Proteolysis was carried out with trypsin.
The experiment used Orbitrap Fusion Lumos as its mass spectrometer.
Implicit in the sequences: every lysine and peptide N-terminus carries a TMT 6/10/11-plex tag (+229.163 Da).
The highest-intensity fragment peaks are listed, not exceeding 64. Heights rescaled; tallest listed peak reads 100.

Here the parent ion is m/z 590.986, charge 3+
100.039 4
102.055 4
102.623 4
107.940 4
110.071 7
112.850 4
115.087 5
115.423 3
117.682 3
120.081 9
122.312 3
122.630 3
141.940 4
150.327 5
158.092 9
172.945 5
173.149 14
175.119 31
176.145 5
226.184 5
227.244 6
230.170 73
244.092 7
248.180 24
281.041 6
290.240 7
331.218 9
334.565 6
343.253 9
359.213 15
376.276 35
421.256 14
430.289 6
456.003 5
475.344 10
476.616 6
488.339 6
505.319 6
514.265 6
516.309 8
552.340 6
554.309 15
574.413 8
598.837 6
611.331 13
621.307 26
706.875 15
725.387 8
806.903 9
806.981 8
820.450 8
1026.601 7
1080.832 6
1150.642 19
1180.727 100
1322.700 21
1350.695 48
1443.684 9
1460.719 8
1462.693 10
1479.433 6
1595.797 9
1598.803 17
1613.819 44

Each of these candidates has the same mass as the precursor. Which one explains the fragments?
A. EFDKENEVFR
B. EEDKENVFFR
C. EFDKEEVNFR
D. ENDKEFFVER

Select A (EFDKENEVFR). Ion matches (b and y): 10 for A, 4 for B, 7 for C and 4 for D.

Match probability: 0.99
Ions assigned: imm(E) (102.055), imm(F) (120.081), y1-NH3 (158.092), y1 (175.119), intact tag (230.170), a1 (331.218), b1 (359.213), y3 (421.256), b5^2 (554.309), b6^2 (611.331), b3 (621.307), y9^2 (706.875), b8^2 (725.387), y7 (1150.642), a7 (1322.700), b7 (1350.695)